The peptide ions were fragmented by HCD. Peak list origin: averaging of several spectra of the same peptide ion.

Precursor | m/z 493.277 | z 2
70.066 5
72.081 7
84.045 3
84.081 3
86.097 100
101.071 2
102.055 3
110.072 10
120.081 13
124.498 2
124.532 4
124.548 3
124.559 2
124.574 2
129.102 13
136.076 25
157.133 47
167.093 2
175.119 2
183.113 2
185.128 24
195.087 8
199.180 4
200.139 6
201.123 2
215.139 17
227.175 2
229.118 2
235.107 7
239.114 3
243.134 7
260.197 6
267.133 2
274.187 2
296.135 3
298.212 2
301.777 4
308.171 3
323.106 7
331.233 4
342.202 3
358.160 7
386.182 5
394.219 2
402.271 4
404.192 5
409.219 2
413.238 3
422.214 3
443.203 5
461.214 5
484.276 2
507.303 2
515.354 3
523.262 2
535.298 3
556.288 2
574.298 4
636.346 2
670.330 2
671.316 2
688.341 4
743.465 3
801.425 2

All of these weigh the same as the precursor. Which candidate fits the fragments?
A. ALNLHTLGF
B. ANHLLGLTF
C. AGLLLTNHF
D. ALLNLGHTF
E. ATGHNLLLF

Result: D, ALLNLGHTF. b and y ions matched in the spectrum: 3 for A, 1 for B, 0 for C, 8 for D and 0 for E.

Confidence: firm
Assigned peaks: L/I immonium = 86.097, H immonium = 110.072, F immonium = 120.081, a2 = 157.133, GH-CO internal = 167.093, b2 = 185.128, GH internal = 195.087, LL-CO internal = 199.180, LL internal = 227.175, HT internal = 239.114, y2 = 267.133, GHT internal = 296.135, b3 = 298.212, LGH internal = 308.171, y3-H2O = 386.182, y3 = 404.192, LGHT internal = 409.219, NLGH internal = 422.214, y4-H2O = 443.203, y4 = 461.214, parent-H2O++ = 484.276, y5-H2O = 556.288, y5 = 574.298, y6-H2O = 670.330, y6-NH3 = 671.316, y6 = 688.341, y7 = 801.425